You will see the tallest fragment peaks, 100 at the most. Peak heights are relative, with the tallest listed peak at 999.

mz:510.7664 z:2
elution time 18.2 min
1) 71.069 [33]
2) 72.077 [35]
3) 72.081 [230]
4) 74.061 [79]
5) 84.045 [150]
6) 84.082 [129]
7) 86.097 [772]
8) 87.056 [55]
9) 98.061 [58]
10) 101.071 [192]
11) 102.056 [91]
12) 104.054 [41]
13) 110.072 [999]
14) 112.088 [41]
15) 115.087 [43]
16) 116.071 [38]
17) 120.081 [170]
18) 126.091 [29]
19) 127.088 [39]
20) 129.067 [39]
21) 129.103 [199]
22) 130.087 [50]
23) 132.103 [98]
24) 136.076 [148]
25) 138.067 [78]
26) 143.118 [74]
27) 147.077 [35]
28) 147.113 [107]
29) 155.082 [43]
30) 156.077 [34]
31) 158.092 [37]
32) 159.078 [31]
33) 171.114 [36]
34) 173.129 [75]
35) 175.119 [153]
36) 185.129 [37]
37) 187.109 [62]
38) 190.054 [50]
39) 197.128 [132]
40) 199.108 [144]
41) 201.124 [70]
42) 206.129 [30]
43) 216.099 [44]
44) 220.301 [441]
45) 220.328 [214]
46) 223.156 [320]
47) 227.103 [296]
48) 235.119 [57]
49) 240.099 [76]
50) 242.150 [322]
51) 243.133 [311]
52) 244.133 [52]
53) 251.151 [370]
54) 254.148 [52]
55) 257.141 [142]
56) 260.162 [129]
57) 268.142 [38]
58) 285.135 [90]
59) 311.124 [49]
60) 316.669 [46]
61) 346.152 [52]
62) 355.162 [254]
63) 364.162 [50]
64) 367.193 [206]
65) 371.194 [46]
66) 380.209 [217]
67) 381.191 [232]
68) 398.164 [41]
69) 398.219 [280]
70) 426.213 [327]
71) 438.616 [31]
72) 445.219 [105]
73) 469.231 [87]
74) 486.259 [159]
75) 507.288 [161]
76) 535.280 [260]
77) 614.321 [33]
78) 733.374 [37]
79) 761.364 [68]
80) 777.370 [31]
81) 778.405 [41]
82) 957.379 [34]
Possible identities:
1) HLFHPEQL | 0.98
Modified residues: none | Elemental formula: C48H69N13O12 | Calculated mass: 1019.5189 Da | Precursor error: -0.6 ppm | Share of listed intensity explained: 61% | Bond coverage: 6 of 7 | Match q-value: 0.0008 | Species: Toxoplasma gondii | Neutral mass: 1019.518 Da | Termini: one end was not made by the enzyme | Residues whose order the peaks leave open: H1-L2
Fragment assignments: 132.103 is y1, 260.162 is y2, 486.259 is y4, 251.151 is b2, 398.219 is b3, 535.280 is b4, 268.142 is b4++, 316.669 is b5++, 761.364 is b6, 381.191 is b6++, 445.219 is b7++, 242.150 is y2-H2O, 243.133 is y2-NH3, 371.194 is y3-H2O, 469.231 is y4-NH3, 380.209 is b3-H2O, 614.321 is b5-H2O, 223.156 is a2, 199.108 is int(PE-CO), 227.103 is int(PE), 235.119 is int(HP), 257.141 is int(FH-CO), 285.135 is int(FH), 346.152 is int(HPE-H2O), 355.162 is int(PEQ), 364.162 is int(HPE), 84.045 is imm(E-H2O), 86.097 is imm(L/I), 101.071 is imm(Q), 102.056 is imm(E), 110.072 is imm(H), 120.081 is imm(F)

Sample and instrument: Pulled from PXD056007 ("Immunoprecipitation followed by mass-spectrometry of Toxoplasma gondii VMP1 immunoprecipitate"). The sample was sourced from Toxoplasma gondii RH. The sample: strain: RH TIR1; material: tachyzoites grown in human foreskin fibroblasts; genotype: VMP1 auxin-inducible degron, HA-tagged; treatment: no auxin (IAA); time: 48 h post-infection; extract: anti-HA immunoprecipitate. Cleaved with trypsin. These are HCD spectra acquired on Q Exactive HF.